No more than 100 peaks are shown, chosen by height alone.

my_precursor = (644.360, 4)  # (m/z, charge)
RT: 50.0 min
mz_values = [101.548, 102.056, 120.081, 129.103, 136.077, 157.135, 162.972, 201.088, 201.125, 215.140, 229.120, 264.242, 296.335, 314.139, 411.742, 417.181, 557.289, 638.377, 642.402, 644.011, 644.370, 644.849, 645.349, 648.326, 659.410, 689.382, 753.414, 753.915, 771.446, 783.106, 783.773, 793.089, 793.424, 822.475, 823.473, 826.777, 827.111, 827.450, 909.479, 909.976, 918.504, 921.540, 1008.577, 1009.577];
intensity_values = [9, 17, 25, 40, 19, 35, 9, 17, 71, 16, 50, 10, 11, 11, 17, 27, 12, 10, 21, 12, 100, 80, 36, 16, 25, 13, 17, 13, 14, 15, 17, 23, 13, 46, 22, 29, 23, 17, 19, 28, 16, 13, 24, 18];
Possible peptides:
1) VEAEEVNQAKEILLSVYAALKEK - toss-up
Precursor neutral mass: 2573.411 Da
Ions assigned: immonium E (102.06), y1-H2O (129.10), immonium Y (136.08), a2 (201.13), b2 (229.12), y7^2+ (411.74), y6 (659.41), y7 (822.48), y7 M+1 (823.47), y8 (921.54), y9 (1008.58), y9 M+1 (1009.58)

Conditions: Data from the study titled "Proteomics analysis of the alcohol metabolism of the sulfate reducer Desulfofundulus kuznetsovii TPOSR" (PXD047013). This sample is of Desulfofundulus sp. TPOSR origin. Protease: trypsin. Acquired on Orbitrap Exploris 480 with HCD.